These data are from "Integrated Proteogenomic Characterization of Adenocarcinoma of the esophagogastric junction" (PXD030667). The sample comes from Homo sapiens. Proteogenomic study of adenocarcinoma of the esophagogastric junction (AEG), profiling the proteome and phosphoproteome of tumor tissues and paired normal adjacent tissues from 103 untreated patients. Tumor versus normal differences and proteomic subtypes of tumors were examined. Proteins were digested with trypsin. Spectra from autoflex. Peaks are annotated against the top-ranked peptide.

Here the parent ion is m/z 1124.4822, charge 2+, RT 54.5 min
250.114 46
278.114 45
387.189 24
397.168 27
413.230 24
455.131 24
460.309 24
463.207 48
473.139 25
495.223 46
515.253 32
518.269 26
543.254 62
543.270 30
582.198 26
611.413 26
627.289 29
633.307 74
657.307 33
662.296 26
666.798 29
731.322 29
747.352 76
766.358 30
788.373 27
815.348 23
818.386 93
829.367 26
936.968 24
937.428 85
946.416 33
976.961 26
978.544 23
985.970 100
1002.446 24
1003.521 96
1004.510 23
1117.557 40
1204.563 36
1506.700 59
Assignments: 463.207: y3+ +C(+57.02)QR | 633.307: y5+ +AV | 747.352: y6+ +N | 818.386: y7+ +A | 1204.563: y11+ | 473.139: b4+ | 278.114: b3-H3PO4+ | 455.131: b4-H2O+ | 543.254: b6-H3PO4+ | 946.416: b10-H3PO4+
Potential peptides:
#1 (-17.03)-QS(+79.97)PPPATGNMSDALANAVC(+57.02)QR (0.98)
Formula: C88H143N28O35PS2; Error: +2.2 ppm; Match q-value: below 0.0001; Measured neutral mass: 2246.950 Da; Order not shown by the fragments: Q1-P4, P5-M10, S11-L14, A17-V18, C19-R21